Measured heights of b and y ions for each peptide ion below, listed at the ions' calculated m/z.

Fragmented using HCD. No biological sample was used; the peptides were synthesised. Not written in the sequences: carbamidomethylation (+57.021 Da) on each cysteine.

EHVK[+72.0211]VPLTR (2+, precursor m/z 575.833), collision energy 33
- 175.119,0.15 [y(1)]
- 267.109,0.67 [b(2)]
- 276.167,0.03 [y(2)]
- 333.184,0.01 [b(5)^2]
- 366.177,0.29 [b(3)]
- 381.711,0.01 [b(6)^2]
- 389.251,0.02 [y(3)]
- 393.248,0.01 [y(6)^2]
- 442.782,0.02 [y(7)^2]
- 486.303,0.73 [y(4)]
- 511.311,0.24 [y(8)^2]
- 566.293,0.11 [b(4)]
- 585.372,0.38 [y(5)]
- 665.362,0.05 [b(5)]
- 785.488,0.95 [y(6)]
- 875.499,0.01 [b(7)]
- 884.556,1.00 [y(7)]
- 1021.615,0.01 [y(8)]

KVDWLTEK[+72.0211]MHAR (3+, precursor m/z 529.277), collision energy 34
- 175.119,0.25 [y(1)]
- 192.111,0.11 [y(3)^2]
- 228.171,0.05 [b(2)]
- 246.156,0.28 [y(2)]
- 257.631,0.04 [y(4)^2]
- 343.198,0.10 [b(3)]
- 357.689,0.13 [y(5)^2]
- 383.215,0.50 [y(3)]
- 422.211,0.05 [y(6)^2]
- 472.735,0.17 [y(7)^2]
- 514.255,0.58 [y(4)]
- 529.277,0.39 [y(8)^2]
- 529.277,0.39 [b(4)]
- 622.316,0.06 [y(9)^2]
- 642.361,0.10 [b(5)]
- 670.837,0.05 [b(10)^2]
- 679.830,0.14 [y(10)^2]
- 714.372,0.53 [y(5)]
- 729.364,0.06 [y(11)^2]
- 743.409,0.04 [b(6)]
- 843.414,0.50 [y(6)]
- 872.451,0.08 [b(7)]
- 944.462,1.00 [y(7)]
- 1057.546,0.36 [y(8)]
- 1072.567,0.03 [b(8)]
- 1203.608,0.01 [b(9)]
- 1243.625,0.04 [y(9)]
- 1358.652,0.02 [y(10)]

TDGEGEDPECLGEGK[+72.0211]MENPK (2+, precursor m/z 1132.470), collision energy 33
- 147.113,0.14 [y(1)]
- 217.082,0.20 [b(2)]
- 244.166,0.34 [y(2)]
- 274.103,0.27 [b(3)]
- 358.208,0.25 [y(3)]
- 403.146,0.23 [b(4)]
- 487.251,0.15 [y(4)]
- 618.292,0.34 [y(5)]
- 704.237,0.19 [b(7)]
- 875.429,0.47 [y(7)]
- 930.332,0.18 [b(9)]
- 1061.493,1.00 [y(9)]
- 1174.577,0.24 [y(10)]

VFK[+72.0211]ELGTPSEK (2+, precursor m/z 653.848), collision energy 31
- 147.113,0.67 [y(1)]
- 247.144,0.25 [b(2)]
- 276.155,0.23 [y(2)]
- 363.187,0.32 [y(3)]
- 447.260,0.46 [b(3)]
- 460.240,1.00 [y(4)]
- 530.780,0.16 [y(9)^2]
- 561.288,0.14 [y(5)]
- 576.303,0.13 [b(4)]
- 604.314,0.13 [y(10)^2]
- 618.309,0.62 [y(6)]
- 689.387,0.02 [b(5)]
- 731.393,0.59 [y(7)]
- 746.408,0.01 [b(6)]
- 847.456,0.04 [b(7)]
- 860.436,0.81 [y(8)]
- 1060.552,0.54 [y(9)]
- 1207.620,0.05 [y(10)]

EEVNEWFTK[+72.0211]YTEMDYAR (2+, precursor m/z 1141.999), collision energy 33
- 175.119,0.49 [y(1)]
- 246.156,0.07 [y(2)]
- 259.092,0.45 [b(2)]
- 358.161,0.10 [b(3)]
- 409.219,0.90 [y(3)]
- 472.204,0.06 [b(4)]
- 524.246,0.18 [y(4)]
- 601.246,0.11 [b(5)]
- 655.287,0.29 [y(5)]
- 784.329,0.19 [y(6)]
- 885.377,0.45 [y(7)]
- 1048.440,0.77 [y(8)]
- 1248.557,0.47 [y(9)]
- 1349.604,0.87 [y(10)]
- 1496.673,1.00 [y(11)]
- 1682.752,0.42 [y(12)]
- 1811.795,0.09 [y(13)]
- 1925.837,0.10 [y(14)]

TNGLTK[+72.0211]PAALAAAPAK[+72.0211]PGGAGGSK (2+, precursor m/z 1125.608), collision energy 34
- 147.113,0.03 [y(1)]
- 216.098,0.04 [b(2)]
- 273.119,0.14 [b(3)]
- 291.166,0.03 [y(3)]
- 348.188,0.07 [y(4)]
- 386.203,0.06 [b(4)]
- 419.225,0.04 [y(5)]
- 476.246,0.06 [y(6)]
- 533.268,0.04 [y(7)]
- 630.321,1.00 [y(8)]
- 830.437,0.12 [y(9)]
- 998.527,0.65 [y(11)]
- 1069.564,0.15 [y(12)]
- 1140.601,0.13 [y(13)]
- 1211.638,0.14 [y(14)]
- 1324.722,0.07 [y(15)]
- 1395.759,0.05 [y(16)]
- 1563.849,0.29 [y(18)]

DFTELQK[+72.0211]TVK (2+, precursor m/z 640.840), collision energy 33
- 147.113,0.47 [y(1)]
- 246.181,0.18 [y(2)]
- 263.103,0.57 [b(2)]
- 347.229,0.32 [y(3)]
- 364.150,0.22 [b(3)]
- 493.193,0.08 [b(4)]
- 547.345,0.36 [y(4)]
- 675.404,0.62 [y(5)]
- 788.488,1.00 [y(6)]
- 917.530,0.66 [y(7)]
- 1018.578,0.80 [y(8)]

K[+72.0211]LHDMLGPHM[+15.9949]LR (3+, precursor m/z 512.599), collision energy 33
- 175.119,1.00 [y(1)]
- 283.650,0.12 [b(4)^2]
- 286.652,0.27 [y(4)^2]
- 288.203,0.26 [y(2)]
- 314.207,0.25 [b(2)]
- 335.179,0.46 [y(5)^2]
- 349.171,0.05 [b(5)^2]
- 363.689,0.32 [y(6)^2]
- 420.231,0.13 [y(7)^2]
- 435.238,0.16 [y(3)]
- 451.266,0.31 [b(3)]
- 485.752,0.05 [y(8)^2]
- 543.265,0.18 [y(9)^2]
- 551.279,0.10 [b(9)^2]
- 566.293,0.63 [b(4)]
- 572.297,0.44 [y(4)]
- 611.795,0.61 [y(10)^2]
- 668.337,0.17 [y(11)^2]
- 669.350,0.39 [y(5)]
- 697.334,0.50 [b(5)]
- 726.372,0.55 [y(6)]
- 810.418,0.51 [b(6)]
- 839.456,0.16 [y(7)]
- 867.439,0.45 [b(7)]
- 970.496,0.16 [y(8)]
- 1085.523,0.17 [y(9)]

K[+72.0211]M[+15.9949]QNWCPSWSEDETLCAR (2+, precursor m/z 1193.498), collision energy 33
- 175.119,0.83 [y(1)]
- 246.156,0.23 [y(2)]
- 348.159,1.00 [b(2)]
- 406.187,0.16 [y(3)]
- 476.217,0.41 [b(3)]
- 590.260,0.54 [b(4)]
- 633.775,0.67 [y(10)^2]
- 776.340,0.51 [b(5)]
- 883.843,0.29 [b(13)^2]
- 1910.780,0.33 [y(15)]